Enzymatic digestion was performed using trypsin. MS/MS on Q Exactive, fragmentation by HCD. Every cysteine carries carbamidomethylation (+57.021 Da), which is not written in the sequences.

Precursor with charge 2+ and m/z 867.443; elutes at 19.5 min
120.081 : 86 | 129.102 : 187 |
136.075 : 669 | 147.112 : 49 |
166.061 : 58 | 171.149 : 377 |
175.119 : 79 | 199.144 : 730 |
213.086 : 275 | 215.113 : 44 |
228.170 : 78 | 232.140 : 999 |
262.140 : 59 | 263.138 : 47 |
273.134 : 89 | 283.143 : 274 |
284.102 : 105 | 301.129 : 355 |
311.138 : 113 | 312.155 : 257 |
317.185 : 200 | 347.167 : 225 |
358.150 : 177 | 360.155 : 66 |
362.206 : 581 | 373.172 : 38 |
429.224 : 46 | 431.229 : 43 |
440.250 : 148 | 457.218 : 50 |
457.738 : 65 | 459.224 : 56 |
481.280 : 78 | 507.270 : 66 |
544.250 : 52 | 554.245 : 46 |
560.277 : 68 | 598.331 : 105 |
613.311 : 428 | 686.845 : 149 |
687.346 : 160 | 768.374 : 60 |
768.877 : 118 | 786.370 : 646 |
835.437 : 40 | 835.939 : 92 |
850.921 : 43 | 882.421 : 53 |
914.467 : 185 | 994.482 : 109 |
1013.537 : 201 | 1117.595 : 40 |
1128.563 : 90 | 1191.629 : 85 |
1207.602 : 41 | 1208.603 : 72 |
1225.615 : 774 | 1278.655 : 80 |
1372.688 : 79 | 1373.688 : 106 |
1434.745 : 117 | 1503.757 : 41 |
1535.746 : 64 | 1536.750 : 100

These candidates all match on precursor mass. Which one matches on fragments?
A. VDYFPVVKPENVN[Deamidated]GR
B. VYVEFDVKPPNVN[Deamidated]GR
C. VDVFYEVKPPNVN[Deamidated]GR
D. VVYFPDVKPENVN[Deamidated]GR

D fits best.

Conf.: 0.99
Peak annotations: {"immonium F": 120.081, "immonium Y": 136.075, "a2": 171.149, "y1": 175.119, "b2": 199.144, "internal PD": 213.086, "y2-NH3": 215.113, "internal VK": 228.170, "y2": 232.140, "internal VY": 263.138, "internal YF-CO": 283.143, "internal YF": 311.138, "internal PDV": 312.155, "y3": 347.167, "internal FPD": 360.155, "b3": 362.206, "internal PDVK": 440.250, "y8++": 457.738, "internal FPDV": 459.224, "y9++": 507.270, "y5": 560.277, "y11++": 613.311, "y12++": 686.845, "y12++ M+1": 687.346, "y13++": 768.374, "y7": 786.370, "y8": 914.467, "y9": 1013.537, "y10": 1128.563, "y11-H2O": 1207.602, "y11": 1225.615, "y12": 1372.688, "y12 M+1": 1373.688, "y13": 1535.746, "y13 M+1": 1536.750}